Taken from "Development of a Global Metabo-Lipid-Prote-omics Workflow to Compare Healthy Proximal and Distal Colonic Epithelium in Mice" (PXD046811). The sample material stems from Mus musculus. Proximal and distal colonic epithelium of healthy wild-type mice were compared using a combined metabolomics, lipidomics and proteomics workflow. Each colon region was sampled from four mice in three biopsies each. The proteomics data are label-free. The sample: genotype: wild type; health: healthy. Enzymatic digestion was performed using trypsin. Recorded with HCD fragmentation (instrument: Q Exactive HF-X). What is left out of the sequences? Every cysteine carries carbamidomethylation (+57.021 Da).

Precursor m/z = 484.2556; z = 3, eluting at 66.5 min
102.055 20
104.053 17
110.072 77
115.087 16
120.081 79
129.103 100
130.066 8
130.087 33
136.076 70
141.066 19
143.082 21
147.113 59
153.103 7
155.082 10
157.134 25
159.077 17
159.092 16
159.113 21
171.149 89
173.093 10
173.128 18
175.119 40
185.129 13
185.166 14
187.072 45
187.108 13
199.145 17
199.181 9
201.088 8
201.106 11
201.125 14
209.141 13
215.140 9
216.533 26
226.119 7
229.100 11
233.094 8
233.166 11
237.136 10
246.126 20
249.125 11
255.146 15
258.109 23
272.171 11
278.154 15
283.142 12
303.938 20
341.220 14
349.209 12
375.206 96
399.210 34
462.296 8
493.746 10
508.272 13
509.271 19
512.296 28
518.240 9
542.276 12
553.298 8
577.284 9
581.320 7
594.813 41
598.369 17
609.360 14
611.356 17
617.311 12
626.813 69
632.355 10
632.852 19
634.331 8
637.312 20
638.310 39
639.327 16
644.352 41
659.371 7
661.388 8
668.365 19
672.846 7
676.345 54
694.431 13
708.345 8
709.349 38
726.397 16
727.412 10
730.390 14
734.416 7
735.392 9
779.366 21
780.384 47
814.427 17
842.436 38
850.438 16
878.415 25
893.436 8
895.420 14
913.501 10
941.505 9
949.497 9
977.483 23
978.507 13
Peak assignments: 104.053 (immonium M) | 120.081 (immonium F) | 129.103 (y1-H2O) | 130.087 (y1-NH3) | 147.113 (y1) | 171.149 (a2) | 199.145 (b2) | 278.154 (y2) | 375.206 (y3) | 518.240 (internal-M[+15.9949]RVD) | 553.298 (y9++) | 594.813 (y10-CH4SO++) | 626.813 (y10++) | 644.352 (y11-CH4SO++) | 676.345 (y11++) | 735.392 (y6) | 949.497 (y8) | 977.483 (b8)
First choice: VVM[+15.9949]RVDFNVPMK, probability 99%
PTMs: oxidation on M3; Molecular formula: C64H107N17O17S2; Precursor error: -1.6 ppm; Bonds covered: 9 of 11; Protein's organism: Mus musculus